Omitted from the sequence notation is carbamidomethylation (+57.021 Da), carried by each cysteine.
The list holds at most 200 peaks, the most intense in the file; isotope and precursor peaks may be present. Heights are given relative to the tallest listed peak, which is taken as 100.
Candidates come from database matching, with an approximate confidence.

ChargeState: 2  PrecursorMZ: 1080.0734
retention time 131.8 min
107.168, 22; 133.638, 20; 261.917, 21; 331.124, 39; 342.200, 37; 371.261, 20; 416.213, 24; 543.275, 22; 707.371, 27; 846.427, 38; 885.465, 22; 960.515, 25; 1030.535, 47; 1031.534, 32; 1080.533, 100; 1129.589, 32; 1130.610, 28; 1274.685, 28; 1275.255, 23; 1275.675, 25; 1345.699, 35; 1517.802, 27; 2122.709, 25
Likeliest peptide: SQDIVVTAAMLAIGDELLSGR - highly likely, 90%
Mods: none | Elemental formula: C92H159N25O32S | Monoisotopic mass: 2158.1304 Da | Share of listed intensity explained: 34% | Cleavages seen: 7 of 20 | Order not fixed by the main ion series: S1-D3, I4-V5, T7-A8, M10-L11, A12-I13, G14-R21
Assigned peaks:
- 846.43: y8
- 1274.69: y12
- 1345.70: y13
- 1517.80: y15
- 331.12: b3
- 543.28: b5
- 885.47: b9
- 1129.59: b11

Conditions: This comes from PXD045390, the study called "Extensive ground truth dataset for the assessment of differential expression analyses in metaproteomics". Digestion: trypsin. Note that the data were acquired on Orbitrap Exploris 480 with HCD fragmentation.